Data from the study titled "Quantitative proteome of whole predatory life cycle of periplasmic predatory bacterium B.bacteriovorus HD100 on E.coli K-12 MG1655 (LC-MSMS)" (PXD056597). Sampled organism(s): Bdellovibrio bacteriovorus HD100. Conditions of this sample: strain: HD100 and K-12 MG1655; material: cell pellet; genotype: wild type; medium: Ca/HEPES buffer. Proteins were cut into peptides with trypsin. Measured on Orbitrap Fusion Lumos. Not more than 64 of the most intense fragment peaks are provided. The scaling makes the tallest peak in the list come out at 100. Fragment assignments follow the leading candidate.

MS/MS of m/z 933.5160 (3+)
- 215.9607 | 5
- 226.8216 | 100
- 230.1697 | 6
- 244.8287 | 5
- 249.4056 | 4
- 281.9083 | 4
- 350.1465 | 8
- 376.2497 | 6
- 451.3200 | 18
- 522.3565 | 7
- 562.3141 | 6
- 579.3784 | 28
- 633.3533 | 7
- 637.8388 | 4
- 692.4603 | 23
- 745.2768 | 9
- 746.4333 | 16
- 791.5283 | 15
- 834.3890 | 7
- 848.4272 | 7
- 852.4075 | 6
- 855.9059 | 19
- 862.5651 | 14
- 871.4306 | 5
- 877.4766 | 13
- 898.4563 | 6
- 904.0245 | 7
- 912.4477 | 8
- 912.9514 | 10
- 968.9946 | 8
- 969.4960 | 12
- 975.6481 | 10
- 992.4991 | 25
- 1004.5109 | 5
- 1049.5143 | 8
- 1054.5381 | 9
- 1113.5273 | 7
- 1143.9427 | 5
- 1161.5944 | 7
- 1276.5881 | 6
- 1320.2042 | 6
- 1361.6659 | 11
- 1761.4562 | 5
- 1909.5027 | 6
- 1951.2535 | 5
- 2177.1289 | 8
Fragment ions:
ion	m/z
int PHD	350.15
b1	376.25
y1	451.32
y2	522.36
b3	562.31
y3	579.38
b4	633.35
y4	692.46
b5	746.43
y5	791.53
b14 2+	855.91
y6	862.57
b6	877.48
y15 2+	904.02
b15 2+	912.45
b15 2+ isotope	912.95
b16 2+	968.99
b16 2+ isotope	969.50
y7	975.65
b7	992.50
b17 2+	1004.51
b8	1049.51
b11	1361.67
Matches:
1) [TMTpro]-AGEALMDGPTNPHDILAVLGAK[TMTpro] (99%)
Modified residues: a TMTpro tag on the N-terminus and a TMTpro tag on K22 | Formula: C111[13C]14H206N28[15N]4O37S | Theoretical neutral mass: 2797.5293 Da | Precursor mass error: -1.1 ppm | Backbone bonds with an ion: 16 of 21 | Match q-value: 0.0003 | Protein match: DNA-directed RNA polymerase subunit beta' (rpoC, Q6MJ10) | Protein positions: 1186-1207 | Species: Bdellovibrio bacteriovorus | Neutral mass: 2797.526 Da | Residues the ladder does not order: G2-E3, P9-N11, P12-D14